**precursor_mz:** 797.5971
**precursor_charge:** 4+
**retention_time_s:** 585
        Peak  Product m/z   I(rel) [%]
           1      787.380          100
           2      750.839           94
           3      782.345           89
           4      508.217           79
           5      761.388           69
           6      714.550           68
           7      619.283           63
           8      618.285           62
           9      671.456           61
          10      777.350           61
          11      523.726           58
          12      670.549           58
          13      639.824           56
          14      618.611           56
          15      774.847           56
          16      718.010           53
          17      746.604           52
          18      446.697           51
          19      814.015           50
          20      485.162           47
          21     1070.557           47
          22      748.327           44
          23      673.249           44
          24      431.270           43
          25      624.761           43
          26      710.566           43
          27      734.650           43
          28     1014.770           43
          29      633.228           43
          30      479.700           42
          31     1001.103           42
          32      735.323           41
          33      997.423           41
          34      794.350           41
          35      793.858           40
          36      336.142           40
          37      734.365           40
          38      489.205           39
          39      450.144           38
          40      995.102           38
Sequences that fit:
1. TSYGTHTGSGGGTGDDYGTHNTRGGGGM[Oxidation]TGAVGK (0.60)
Assignments: 431.27 (y(5)); 446.70 (b(9)++); 639.82 (y(14)++); 748.33 (b(7)); 787.38 (y(17)++); 814.02 (y(27)+++)

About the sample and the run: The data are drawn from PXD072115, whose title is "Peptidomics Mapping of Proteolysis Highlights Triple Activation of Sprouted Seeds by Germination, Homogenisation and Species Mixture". Endogenous peptides loaded on EvoTips; EvoSep One 30 samples-per-day method on a C18 Endurance column (15 cm), 44 min gradient; timsTOF Pro positive mode with TIMS and PASEF data-dependent acquisition, m/z 100-1700. Data acquired on timsTOF Pro.